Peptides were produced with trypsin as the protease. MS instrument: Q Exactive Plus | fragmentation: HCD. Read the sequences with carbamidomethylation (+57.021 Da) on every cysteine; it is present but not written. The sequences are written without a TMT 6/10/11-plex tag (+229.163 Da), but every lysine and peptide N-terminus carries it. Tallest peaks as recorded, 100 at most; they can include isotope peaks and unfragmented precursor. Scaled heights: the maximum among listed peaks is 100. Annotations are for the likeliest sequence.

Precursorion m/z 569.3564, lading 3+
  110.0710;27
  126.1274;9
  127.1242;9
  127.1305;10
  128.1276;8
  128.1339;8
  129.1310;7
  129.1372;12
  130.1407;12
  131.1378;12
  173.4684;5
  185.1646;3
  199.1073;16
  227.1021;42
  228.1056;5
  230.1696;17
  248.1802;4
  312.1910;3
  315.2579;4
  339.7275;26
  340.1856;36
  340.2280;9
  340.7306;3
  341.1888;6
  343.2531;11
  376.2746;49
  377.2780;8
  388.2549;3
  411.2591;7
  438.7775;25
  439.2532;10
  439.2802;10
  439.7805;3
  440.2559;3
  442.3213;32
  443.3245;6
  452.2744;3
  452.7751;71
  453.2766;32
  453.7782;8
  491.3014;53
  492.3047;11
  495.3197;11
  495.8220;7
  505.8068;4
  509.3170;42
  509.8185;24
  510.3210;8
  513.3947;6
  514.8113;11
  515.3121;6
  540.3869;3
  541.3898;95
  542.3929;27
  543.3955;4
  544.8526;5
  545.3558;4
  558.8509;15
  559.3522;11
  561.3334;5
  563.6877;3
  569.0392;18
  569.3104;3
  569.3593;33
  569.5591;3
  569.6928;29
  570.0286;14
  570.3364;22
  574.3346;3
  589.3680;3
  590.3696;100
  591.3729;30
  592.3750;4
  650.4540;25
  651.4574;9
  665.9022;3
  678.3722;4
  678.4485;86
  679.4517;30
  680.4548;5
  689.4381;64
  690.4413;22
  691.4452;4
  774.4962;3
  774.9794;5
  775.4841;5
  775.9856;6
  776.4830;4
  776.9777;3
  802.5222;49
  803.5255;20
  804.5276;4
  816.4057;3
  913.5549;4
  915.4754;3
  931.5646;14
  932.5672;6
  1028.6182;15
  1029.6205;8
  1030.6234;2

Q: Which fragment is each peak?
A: 376.2746 y1; 491.3014 y2; 590.3696 y3; 689.4381 y4; 802.5222 y5; 931.5646 y6; 1028.6182 y7; 514.8113 y7++; 343.2531 b1; 442.3213 b2; 541.3898 b3; 678.4485 b4; 339.7275 b4++; 388.2549 b5++; 452.7751 b6++; 509.3170 b7++; 558.8509 b8++; 665.9022 b10++; 913.5549 y6-H2O; 505.8068 y7-H2O++; 574.3346 y8-H2O++; 315.2579 a1; 513.3947 a3; 650.4540 a4; 563.6877 p-NH3+++; 569.3593 p+++; 199.1073 int PE-CO; 227.1021 int PE; 340.1856 int PEL; 439.2532 int PELV; 110.0710 H immonium; 230.1696 tag ion; 126.1274 tag reporter; 127.1242 tag reporter; 127.1305 tag reporter; 128.1276 tag reporter; 128.1339 tag reporter; 129.1310 tag reporter; 129.1372 tag reporter; 130.1407 tag reporter; 131.1378 tag reporter; 228.1056 int PE 13C; 340.2280 b4++ 13C; 340.7306 b4++ 13C2; 341.1888 int PEL 13C; 377.2780 y1 13C; 440.2559 int PELV 13C; 443.3245 b2 13C; 453.2766 b6++ 13C; 453.7782 b6++ 13C2; 492.3047 y2 13C; 509.8185 b7++ 13C; 510.3210 b7++ 13C2; 515.3121 y7++ 13C; 542.3929 b3 13C; 543.3955 b3 13C2; 559.3522 b8++ 13C; 569.6928 p+++ 13C; 570.0286 p+++ 13C2; 591.3729 y3 13C; 592.3750 y3 13C2; 651.4574 a4 13C; 679.4517 b4 13C; 680.4548 b4 13C2; 690.4413 y4 13C; 691.4452 y4 13C2; 803.5255 y5 13C; 804.5276 y5 13C2; 932.5672 y6 13C; 1029.6205 y7 13C; 1030.6234 y7 13C2

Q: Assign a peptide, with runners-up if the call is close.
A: IVVHPELVVDK
Posterior probability: 99%